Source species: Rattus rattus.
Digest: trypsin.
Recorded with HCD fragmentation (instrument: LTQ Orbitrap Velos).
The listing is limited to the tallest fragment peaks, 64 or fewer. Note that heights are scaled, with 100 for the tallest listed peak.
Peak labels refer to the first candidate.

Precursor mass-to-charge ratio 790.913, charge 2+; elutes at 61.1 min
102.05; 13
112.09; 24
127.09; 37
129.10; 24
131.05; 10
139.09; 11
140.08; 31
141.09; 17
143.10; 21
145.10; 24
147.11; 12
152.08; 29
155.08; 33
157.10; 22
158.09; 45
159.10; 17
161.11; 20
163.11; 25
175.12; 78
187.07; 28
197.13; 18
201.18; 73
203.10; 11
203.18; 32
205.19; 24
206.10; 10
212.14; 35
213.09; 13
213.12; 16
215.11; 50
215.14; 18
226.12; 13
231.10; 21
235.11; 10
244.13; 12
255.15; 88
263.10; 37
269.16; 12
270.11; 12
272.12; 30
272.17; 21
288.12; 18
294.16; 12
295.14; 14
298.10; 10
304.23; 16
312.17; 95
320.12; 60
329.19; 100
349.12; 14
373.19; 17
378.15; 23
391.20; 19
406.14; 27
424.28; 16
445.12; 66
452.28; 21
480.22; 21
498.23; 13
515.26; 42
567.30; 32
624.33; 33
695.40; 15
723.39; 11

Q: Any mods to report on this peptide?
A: Yes. To be listed: an iTRAQ 8-plex tag on the N-terminus.

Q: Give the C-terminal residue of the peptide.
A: The residue is arginine (R).

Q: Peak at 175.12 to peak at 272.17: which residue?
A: Spacing 97.05 -> proline (P), residue mass 97.05.

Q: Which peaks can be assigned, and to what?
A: 175.12 [y1 +R], 272.17 [y2 +P], 329.19 [y3 +G], 515.26 [y5 +GE], 452.28 [b1 +[iTRAQ8plex]-F], 567.30 [b2 +D], 624.33 [b3 +G], 723.39 [b4 +V], 158.09 [y1-17], 255.15 [y2-17], 312.17 [y3-17], 498.23 [y5-17], 424.28 [a1], 695.40 [a4], 270.11 [int. TEG-18], 272.12 [int. DGV], 288.12 [int. TEG], 102.05 [imm. E], 112.09 [imm. R-17]

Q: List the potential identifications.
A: [iTRAQ8plex]-FDGVLTEGEGPR (prob. 99%)